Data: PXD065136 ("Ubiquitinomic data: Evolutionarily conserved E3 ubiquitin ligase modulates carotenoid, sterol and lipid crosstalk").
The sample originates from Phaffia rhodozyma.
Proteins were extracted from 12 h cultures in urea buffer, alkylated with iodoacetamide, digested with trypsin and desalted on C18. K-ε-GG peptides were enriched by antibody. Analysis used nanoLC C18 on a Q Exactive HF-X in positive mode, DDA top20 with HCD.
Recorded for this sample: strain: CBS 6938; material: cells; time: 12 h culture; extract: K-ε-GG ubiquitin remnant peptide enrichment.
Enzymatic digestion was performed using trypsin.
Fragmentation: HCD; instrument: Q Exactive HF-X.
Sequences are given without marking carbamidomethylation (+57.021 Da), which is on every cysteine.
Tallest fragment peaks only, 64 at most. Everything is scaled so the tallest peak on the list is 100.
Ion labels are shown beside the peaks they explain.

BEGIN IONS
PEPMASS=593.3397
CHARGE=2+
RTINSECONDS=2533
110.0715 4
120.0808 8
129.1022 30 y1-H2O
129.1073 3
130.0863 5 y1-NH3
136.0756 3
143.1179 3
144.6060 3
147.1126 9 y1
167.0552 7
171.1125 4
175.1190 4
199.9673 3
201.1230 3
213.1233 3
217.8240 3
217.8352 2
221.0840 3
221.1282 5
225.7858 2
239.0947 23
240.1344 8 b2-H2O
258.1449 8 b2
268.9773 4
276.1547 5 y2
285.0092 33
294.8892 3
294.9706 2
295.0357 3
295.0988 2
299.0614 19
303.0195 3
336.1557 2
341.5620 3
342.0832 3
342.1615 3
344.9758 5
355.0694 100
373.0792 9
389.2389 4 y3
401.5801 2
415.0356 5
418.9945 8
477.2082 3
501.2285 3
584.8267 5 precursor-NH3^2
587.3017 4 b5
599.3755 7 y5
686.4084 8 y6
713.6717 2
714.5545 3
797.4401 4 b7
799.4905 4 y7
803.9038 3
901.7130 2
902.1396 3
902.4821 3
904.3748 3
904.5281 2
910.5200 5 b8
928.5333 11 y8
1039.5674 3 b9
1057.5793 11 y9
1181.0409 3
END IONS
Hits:
1. KEEISPLLEK | 99%
Formula: C53H92N12O18
Matched intensity: 29%
Bonds covered: 8 of 9
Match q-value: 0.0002
Protein's organism: Phaffia rhodozyma
Measured neutral mass: 1184.665 Da
Order not shown by the fragments: P6-L7